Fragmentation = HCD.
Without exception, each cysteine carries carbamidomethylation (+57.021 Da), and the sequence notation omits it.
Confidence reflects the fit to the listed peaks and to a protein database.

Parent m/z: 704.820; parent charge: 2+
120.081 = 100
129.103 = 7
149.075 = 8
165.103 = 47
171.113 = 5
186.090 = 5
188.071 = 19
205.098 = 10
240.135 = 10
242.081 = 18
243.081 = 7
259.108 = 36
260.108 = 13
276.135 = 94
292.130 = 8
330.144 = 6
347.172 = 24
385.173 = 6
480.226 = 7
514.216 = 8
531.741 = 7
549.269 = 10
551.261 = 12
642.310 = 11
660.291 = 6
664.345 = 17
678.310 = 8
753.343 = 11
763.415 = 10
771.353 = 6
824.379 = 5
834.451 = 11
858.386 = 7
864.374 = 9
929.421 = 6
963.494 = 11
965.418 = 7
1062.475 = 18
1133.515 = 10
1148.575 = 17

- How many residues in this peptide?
  A total of 12 residues.

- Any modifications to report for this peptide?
  No modifications to list.

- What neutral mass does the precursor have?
  Result 1407.625 Da; calc: (m/z − 1.00728) × 2.

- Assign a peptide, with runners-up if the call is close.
  1) FQAPTGEEKESW, highly likely, 90%

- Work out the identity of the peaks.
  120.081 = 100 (F immonium)
129.103 = 7 (unknown)
149.075 = 8 (unknown)
165.103 = 47 (unknown)
171.113 = 5 (unknown)
186.090 = 5 (unknown)
188.071 = 19 (unknown)
205.098 = 10 (y1)
240.135 = 10 (unknown)
242.081 = 18 (unknown)
243.081 = 7 (unknown)
259.108 = 36 (b2-17)
260.108 = 13 (unknown)
276.135 = 94 (b2)
292.130 = 8 (y2)
330.144 = 6 (b3-17)
347.172 = 24 (b3)
385.173 = 6 (internal-PTGE)
480.226 = 7 (unknown)
514.216 = 8 (internal-PTGEE)
531.741 = 7 (y9^2+)
549.269 = 10 (y4)
551.261 = 12 (unknown)
642.310 = 11 (internal-PTGEEK)
660.291 = 6 (unknown)
664.345 = 17 (unknown)
678.310 = 8 (y5)
753.343 = 11 (unknown)
763.415 = 10 (unknown)
771.353 = 6 (unknown)
824.379 = 5 (unknown)
834.451 = 11 (unknown)
858.386 = 7 (unknown)
864.374 = 9 (y7)
929.421 = 6 (unknown)
963.494 = 11 (unknown)
965.418 = 7 (y8)
1062.475 = 18 (y9)
1133.515 = 10 (y10)
1148.575 = 17 (unknown)